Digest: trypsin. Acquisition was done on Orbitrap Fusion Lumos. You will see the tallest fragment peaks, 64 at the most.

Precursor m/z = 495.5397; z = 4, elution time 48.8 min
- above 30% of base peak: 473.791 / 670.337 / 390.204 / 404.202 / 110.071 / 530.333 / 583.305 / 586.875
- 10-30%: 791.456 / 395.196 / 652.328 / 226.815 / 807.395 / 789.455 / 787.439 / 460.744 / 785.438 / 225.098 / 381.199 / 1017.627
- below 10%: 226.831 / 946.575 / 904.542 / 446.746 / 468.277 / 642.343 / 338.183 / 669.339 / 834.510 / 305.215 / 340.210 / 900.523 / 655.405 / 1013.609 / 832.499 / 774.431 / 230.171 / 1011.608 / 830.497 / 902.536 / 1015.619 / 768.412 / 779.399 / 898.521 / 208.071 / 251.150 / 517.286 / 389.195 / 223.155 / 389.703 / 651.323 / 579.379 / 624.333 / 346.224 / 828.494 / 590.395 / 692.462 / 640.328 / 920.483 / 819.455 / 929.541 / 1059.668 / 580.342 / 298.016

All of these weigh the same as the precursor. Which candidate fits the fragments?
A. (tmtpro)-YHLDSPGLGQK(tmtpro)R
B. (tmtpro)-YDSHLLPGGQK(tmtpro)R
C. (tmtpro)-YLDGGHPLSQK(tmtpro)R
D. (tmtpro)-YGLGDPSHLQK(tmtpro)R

Pick B, (tmtpro)-YDSHLLPGGQK(tmtpro)R. Matched b and y ions: 5 for A, 14 for B, 1 for C and 1 for D.

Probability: 0.99
What each peak is: y6 at 946.575, y6^2 at 473.791, y7 at 1059.668, y7^2 at 530.333, y8^2 at 586.875, y9^2 at 655.405, b1 at 468.277, b2 at 583.305, b3 at 670.337, b4 at 807.395, b4^2 at 404.202, b5 at 920.483, b5^2 at 460.744, b6^2 at 517.286, y2-NH3 at 590.395, y5-NH3 at 832.499, y6-NH3 at 929.541, b3-H2O at 652.328, b4-H2O^2 at 395.196, a3 at 642.343, a4 at 779.399, HL-CO internal at 223.155, SH internal at 225.098, HL internal at 251.150, SHL internal at 338.183, H immonium at 110.071, whole tag at 305.215